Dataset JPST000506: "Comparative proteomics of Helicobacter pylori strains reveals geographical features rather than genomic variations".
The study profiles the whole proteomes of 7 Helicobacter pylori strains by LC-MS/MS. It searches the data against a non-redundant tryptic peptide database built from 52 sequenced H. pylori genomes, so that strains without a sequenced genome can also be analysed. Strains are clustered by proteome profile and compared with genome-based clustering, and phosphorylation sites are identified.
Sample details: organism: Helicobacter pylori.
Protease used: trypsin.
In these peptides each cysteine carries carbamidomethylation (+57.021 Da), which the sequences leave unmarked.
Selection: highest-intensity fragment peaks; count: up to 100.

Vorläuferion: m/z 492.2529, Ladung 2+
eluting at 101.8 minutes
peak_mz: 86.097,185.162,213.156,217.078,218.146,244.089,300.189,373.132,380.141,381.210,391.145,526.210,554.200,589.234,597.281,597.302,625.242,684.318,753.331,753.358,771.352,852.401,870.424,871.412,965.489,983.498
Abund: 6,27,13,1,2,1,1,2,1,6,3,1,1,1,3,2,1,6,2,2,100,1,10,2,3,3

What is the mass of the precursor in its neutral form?
M = (m/z − 1.00728) × 2 = 982.491 Da.

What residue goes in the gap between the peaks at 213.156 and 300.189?
Measured gap 87.033 versus residue mass 87.032: a match to serine (S).

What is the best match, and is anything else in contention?
LVSSSEYAK
Chance of being right: 0.99
Other contenders: none in contention

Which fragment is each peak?
- immonium L/I, 86.10
- a2, 185.16
- b2, 213.16
- int. SE, 217.08
- y2, 218.15
- b3, 300.19
- int. SEY, 380.14
- y3, 381.21
- int. SSSE, 391.15
- y5, 597.28
- y6, 684.32
- y7-H2O, 753.33
- y7, 771.35
- y8-H2O, 852.40
- y8, 870.42
- p, 983.50

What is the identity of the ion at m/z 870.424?
That peak, m/z 870.424, is y8: the last 8 residues (VSSSEYAK), charge 1+.

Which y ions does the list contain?
y2, y3, y5, y6, y7 and y8.